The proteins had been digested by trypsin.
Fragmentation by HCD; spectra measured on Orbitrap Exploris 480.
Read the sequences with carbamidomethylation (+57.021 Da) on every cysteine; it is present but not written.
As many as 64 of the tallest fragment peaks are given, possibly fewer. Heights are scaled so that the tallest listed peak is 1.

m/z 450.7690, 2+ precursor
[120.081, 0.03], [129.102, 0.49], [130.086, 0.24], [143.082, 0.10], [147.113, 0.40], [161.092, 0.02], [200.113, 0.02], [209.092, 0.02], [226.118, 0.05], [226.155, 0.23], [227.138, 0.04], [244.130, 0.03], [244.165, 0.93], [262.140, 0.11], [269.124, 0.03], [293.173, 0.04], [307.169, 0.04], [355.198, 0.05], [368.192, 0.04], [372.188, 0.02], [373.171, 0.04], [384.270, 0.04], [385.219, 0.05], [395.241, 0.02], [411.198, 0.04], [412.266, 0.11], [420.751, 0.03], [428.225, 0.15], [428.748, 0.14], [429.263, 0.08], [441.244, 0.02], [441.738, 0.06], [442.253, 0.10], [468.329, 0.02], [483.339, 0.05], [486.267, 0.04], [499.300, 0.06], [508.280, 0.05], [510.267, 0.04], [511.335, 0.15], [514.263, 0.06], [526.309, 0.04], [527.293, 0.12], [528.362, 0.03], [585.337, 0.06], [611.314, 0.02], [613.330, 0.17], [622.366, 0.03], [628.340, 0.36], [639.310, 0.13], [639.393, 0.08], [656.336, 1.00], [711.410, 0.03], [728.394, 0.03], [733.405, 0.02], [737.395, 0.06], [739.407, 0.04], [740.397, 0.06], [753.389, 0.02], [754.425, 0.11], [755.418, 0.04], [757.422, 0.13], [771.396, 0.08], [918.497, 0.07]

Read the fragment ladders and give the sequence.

Since the precursor at m/z 450.7690 has charge 2+, its neutral mass is 899.523 Da.

b series, N-terminal end first, starting from the mass of a proton (1.007):
b(n) 200.113: +199.106 = a mass that would fit A + Q
b(n) 412.266: +212.153 = a mass that would fit L/I + V
b(n) 511.335: +99.069 = V
b(n) 639.393: +128.058 = Q
b(n) 754.425: +115.032 = D
Taking water and the last b ion from MH+ leaves 128.10 = K

Together the steps give <199.106><212.153>VQDK, with each open stretch written as its mass.

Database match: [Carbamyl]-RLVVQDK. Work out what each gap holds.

199.106: [Carbamyl]-R, 199.107 by calculation
212.153: LV, 212.152 by calculation
Calculated mass 899.519 Da; observed 899.523 Da.

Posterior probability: 0.85
Explained peaks:
- 147.113: y1
- 262.140: y2
- 200.113: b1
- 412.266: b3
- 511.335: b4
- 639.393: b5
- 754.425: b6
- 129.102: y1-H2O
- 130.086: y1-NH3
- 244.130: y2-H2O
- 372.188: y3-H2O
- 373.171: y3-NH3
- 395.241: b3-NH3
- 622.366: b5-NH3
- 737.395: b6-NH3
- 384.270: a3
- 483.339: a4
- 442.253: prec-NH3++